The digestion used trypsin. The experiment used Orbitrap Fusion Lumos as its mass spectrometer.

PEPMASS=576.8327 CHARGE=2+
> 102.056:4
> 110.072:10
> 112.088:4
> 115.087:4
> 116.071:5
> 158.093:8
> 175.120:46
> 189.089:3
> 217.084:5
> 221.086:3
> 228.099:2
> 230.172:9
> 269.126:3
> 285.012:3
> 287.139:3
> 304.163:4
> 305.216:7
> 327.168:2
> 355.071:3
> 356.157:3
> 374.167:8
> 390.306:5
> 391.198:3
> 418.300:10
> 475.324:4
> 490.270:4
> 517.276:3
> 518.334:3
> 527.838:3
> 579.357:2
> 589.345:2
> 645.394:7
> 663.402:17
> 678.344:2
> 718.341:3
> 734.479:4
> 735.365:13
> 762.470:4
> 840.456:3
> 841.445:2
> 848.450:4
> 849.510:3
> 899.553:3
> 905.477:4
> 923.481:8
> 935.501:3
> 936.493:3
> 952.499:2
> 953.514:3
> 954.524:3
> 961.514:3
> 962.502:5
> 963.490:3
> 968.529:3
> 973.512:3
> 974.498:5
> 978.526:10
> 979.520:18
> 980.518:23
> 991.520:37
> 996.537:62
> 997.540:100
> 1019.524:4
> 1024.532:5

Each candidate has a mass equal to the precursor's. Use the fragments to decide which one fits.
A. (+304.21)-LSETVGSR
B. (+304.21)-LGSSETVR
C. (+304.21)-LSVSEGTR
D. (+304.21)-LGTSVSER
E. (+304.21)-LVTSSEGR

Option D, (+304.21)-LGTSVSER.

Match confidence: near certain
Fragment assignments: immonium E 102.056, immonium R-NH3 112.088, y1-NH3 158.093, y1 175.120, y2-NH3 287.139, y2 304.163, whole tag 305.216, y3-NH3 374.167, a1 390.306, y3 391.198, b1 418.300, b2 475.324, b4-H2O 645.394, b4 663.402, y6 678.344, y7-NH3 718.341, a5 734.479, y7 735.365, b5 762.470, b6 849.510